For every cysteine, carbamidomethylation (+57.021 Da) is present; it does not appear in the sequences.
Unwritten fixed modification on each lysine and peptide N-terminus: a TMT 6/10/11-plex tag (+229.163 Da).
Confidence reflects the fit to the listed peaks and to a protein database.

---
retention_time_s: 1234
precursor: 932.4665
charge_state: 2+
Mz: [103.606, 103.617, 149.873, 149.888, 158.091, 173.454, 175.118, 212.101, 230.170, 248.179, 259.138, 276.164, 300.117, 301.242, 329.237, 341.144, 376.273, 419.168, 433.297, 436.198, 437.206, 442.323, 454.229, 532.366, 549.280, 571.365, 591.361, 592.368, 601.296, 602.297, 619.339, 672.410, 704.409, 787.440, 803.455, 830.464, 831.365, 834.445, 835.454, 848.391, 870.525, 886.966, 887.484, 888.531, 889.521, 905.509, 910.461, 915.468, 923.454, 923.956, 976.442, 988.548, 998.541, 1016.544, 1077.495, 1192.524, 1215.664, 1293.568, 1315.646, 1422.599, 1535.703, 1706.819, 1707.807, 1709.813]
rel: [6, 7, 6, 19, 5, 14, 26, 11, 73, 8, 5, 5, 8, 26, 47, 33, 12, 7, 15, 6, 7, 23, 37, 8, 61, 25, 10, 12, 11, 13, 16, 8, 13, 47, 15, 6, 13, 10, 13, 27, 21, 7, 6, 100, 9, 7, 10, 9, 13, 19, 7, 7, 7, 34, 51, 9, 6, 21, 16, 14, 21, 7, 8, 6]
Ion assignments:
158.09 y1-NH3
175.12 y1
230.17 cleaved tag
259.14 y2-NH3
276.16 y2
300.12 internal PSD
301.24 a1
329.24 b1
419.17 y3-NH3
436.20 y3
442.32 b2
549.28 y4
571.37 b3
672.41 b4
787.44 b5
831.37 y7-NH3
848.39 y7
923.45 parent-H2O 2+
923.96 parent-NH3 2+
976.44 y8
988.55 a7
998.54 b7-H2O
1016.54 b7
1077.50 y9
1192.52 y10
1293.57 y11
1315.65 b10
1422.60 y12
1535.70 y13
Best candidate: VIETDTQPSDLCTR 0.99
Mods: only the fixed ones; Calculated monoisotopic mass: 1862.9247 Da; Precursor mass error: -3.3 ppm; Intensity explained: 56%; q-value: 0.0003; Neutral mass: 1862.918 Da

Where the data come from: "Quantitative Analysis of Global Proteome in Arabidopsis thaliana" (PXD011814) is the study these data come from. Organism: Arabidopsis thaliana. Sample conditions: material: seedling. The sample was digested using trypsin. How were the spectra acquired? On Q Exactive, using HCD.